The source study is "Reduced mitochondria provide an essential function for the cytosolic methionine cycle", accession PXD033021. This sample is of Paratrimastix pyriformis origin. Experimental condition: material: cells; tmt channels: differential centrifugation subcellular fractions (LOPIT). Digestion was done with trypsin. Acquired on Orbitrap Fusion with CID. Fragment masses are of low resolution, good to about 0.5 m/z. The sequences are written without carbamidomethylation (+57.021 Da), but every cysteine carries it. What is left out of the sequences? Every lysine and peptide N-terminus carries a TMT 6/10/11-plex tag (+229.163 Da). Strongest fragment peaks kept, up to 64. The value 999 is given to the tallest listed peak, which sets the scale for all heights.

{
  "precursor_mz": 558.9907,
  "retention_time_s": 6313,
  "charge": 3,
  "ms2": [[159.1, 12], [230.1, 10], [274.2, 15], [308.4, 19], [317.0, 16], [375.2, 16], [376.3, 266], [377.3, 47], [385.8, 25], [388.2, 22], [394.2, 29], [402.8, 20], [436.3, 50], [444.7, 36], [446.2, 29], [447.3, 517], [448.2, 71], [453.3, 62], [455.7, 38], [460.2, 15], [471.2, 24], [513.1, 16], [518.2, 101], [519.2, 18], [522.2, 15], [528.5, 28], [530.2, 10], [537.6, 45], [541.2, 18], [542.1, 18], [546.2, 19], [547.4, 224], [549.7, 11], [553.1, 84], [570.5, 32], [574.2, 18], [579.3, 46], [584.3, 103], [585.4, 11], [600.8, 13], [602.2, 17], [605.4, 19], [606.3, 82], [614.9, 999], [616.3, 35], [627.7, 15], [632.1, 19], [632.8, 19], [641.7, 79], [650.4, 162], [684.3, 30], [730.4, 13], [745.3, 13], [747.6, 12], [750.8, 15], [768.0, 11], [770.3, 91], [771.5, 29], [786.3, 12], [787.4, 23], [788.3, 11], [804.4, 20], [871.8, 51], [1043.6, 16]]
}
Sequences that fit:
1) LGAIWTGDNAAK (prob. 0.99)
Modifications: only the fixed ones
Elemental formula: C70[13C]8H125N17[15N]2O21
Calculated mass: 1673.9507 Da
Mass error: -0.2 ppm
Bond coverage: 7 of 11
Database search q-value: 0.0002
Protein match: Neutral alpha-glucosidase AB (PAPYR_5226, A0ABQ8UL30)
Peak labels: y1 = 376.3, y1 isotope = 377.3, y6^2+ = 402.8, b6^2+ = 436.3, y2 = 447.3, y2 isotope = 448.2, b7-H2O^2+ = 455.7, b3 = 471.2, y3 = 518.2, y3 isotope = 519.2, prec-H2O^3+ = 553.1, b9^2+ = 579.3, b4 = 584.3, b4 isotope = 585.4, b10-H2O^2+ or b10-NH3^2+ = 606.3, b10^2+ = 614.9, b11^2+ = 650.4, b5 = 770.3, b5 isotope = 771.5, y6-NH3 = 787.4, y6-NH3 isotope = 788.3, y6 = 804.4